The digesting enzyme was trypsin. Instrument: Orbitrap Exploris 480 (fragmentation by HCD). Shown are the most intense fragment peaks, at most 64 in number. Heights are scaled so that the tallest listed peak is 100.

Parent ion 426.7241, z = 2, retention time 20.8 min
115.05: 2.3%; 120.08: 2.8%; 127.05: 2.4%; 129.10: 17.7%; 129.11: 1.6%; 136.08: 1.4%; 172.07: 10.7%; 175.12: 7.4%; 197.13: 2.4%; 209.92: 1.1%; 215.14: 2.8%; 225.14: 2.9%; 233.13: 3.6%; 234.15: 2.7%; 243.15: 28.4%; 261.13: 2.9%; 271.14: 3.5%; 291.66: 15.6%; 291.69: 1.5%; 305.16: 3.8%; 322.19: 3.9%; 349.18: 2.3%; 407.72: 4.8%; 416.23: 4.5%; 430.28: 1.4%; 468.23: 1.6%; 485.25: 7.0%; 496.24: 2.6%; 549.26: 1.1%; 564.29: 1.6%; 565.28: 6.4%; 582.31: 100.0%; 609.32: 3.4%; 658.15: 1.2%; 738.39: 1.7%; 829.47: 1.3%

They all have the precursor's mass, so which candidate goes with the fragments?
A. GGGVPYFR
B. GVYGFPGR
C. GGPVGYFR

A.

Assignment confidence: almost certain, 99%
Peak identities:
175.12 y1
322.19 y2
485.25 y3
582.31 y4
291.66 y4++
115.05 b2
172.07 b3
271.14 b4
305.16 y2-NH3
468.23 y3-NH3
564.29 y4-H2O
565.28 y4-NH3
243.15 a4
197.13 int. VP
233.13 int. PY-CO
261.13 int. PY
120.08 immonium F
129.11 immonium R
136.08 immonium Y